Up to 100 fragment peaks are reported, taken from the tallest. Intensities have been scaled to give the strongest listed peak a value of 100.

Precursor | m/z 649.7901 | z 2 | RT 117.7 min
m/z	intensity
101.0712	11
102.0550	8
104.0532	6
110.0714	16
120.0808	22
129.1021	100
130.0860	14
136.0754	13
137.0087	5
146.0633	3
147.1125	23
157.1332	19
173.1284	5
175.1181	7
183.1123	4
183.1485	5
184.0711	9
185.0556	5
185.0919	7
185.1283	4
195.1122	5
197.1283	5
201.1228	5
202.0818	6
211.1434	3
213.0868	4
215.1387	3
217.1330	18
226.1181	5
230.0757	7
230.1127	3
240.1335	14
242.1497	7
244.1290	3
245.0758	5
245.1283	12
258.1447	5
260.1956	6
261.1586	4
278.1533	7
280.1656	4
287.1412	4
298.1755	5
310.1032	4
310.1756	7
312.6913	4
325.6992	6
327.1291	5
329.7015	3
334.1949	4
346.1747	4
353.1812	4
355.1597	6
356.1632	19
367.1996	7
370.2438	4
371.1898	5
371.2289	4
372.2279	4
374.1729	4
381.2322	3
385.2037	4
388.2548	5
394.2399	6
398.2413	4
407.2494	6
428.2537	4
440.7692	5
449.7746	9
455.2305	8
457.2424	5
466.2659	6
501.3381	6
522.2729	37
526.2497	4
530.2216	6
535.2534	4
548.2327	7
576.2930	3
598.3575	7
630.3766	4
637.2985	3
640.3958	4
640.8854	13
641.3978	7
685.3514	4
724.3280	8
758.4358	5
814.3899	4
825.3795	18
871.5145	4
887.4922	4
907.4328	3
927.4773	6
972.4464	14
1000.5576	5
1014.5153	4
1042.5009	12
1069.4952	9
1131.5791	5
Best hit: NDPFTSDPFMK, 99%
PTMs: none | Chemical formula: C58H83N13O19S | Precursor error: +0.6 ppm | Matched intensity: 38% | Cleavages seen: 8 of 10 | Source protein: Epidermal growth factor receptor substrate 15-like 1 (EPS15L1, A0A5F8AKL7) | Measured neutral mass: 1297.566 Da | Order not shown by the fragments: N1-D2, P8-F9
Ion assignments: 104.05 imm. M, 120.08 imm. F, 129.10 y1-H2O, 130.09 y1-NH3, 147.11 y1, 202.08 a2, 230.08 b2, 278.15 y2, 310.10 b3-NH3, 327.13 b3, 346.17 int(PFT), 522.27 y4, 526.25 y9-H2O 2+, 535.25 y9 2+, 548.23 int(PFTSD), 637.30 y5, 724.33 y6, 825.38 y7, 972.45 y8, 1069.50 y9

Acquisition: The study's record names Macaca mulatta and Rattus norvegicus. Conditions of this sample: material: dorsolateral prefrontal cortex; time: 25.3 years of age; age group: aged; extract: heat-stable fraction, total lysate (unenriched). The enzyme used for digestion was trypsin. Measurements were performed with Q Exactive as the instrument.